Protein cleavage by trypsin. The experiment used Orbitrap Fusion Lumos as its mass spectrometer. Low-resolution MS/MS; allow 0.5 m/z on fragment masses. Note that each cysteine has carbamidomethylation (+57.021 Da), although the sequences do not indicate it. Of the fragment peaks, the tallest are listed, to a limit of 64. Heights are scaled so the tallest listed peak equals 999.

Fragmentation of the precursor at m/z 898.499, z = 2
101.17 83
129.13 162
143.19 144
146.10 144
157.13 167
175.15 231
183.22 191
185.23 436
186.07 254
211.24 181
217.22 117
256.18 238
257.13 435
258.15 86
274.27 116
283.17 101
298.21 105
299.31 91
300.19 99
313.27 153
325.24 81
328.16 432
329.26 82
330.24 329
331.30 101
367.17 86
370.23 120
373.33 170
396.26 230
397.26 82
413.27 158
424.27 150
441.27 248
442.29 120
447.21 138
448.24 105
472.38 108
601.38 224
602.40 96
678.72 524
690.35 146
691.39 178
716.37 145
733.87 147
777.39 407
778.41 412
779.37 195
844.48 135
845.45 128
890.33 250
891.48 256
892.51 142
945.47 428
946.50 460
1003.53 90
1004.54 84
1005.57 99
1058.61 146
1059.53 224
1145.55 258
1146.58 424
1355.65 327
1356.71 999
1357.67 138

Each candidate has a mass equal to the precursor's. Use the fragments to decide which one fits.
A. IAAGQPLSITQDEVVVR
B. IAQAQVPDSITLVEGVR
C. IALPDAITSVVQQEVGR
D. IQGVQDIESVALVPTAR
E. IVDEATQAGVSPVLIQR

Option A, IAAGQPLSITQDEVVVR.

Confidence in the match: near certain, 99%
Fragment matches: y1+ (175.15); y2+ (274.27); y3+ (373.33); y4+ (472.38); y5+ (601.38); y6+ (716.37); y7+ (844.48); y8+ (945.47); y9+ (1058.61); y10+ (1145.55); y12+ (1355.65); y12++ (678.72); b2+ (185.23); b3+ (256.18); b4+ (313.27); b5+ (441.27); y2-NH3+ (257.13); b5-NH3+ (424.27); a5+ (413.27); a2+ or y1-H2O+ (157.13); y5+ M+1 (602.40)